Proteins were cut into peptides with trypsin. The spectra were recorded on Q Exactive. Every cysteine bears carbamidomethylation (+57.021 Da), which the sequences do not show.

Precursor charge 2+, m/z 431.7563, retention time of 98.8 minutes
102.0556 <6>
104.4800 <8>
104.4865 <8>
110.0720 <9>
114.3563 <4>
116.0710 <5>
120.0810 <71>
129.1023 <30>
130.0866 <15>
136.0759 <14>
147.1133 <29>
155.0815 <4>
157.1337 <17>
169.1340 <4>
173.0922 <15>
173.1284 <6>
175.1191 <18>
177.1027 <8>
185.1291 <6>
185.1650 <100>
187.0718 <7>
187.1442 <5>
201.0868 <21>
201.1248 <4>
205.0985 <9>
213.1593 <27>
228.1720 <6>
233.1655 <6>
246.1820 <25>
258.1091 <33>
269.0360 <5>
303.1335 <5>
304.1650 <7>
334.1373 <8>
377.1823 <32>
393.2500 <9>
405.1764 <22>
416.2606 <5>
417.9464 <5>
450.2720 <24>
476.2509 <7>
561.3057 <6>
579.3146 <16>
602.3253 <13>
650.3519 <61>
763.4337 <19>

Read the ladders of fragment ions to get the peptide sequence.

Precursor neutral mass is 861.498 Da (m/z 431.7563, charge state 2+).

y series | from C-terminus | start H2O + H+ (19.018):
y1 147.1133: +128.0955 = K
y2 246.1820: +99.0687 = V
y3 393.2500: +147.0680 = F
y4 450.2720: +57.0220 = G
y5 579.3146: +129.0426 = E
y6 650.3519: +71.0373 = A
y7 763.4337: +113.0818 = L/I
The last y ion falls 99.07 short of MH+, which corresponds to V

So the match is VLAEGFVK, and its mass works out to 861.496 Da. Note that the steps do not separate L from I.

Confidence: 99%
Peak labels: imm E at 102.0556, imm F at 120.0810, y1-H2O at 129.1023, y1-NH3 at 130.0866, y1 at 147.1133, int LA-CO at 157.1337, int AE-CO at 173.0922, int GF-CO at 177.1027, int LA at 185.1291, a2 at 185.1650, int EG at 187.0718, int AE at 201.0868, int GF at 205.0985, b2 at 213.1593, y2-H2O at 228.1720, y2 at 246.1820, int AEG at 258.1091, int GFV at 304.1650, int EGF at 334.1373, y3 at 393.2500, int AEGF at 405.1764, y4 at 450.2720, y5-H2O at 561.3057, y5 at 579.3146, y6 at 650.3519, y7 at 763.4337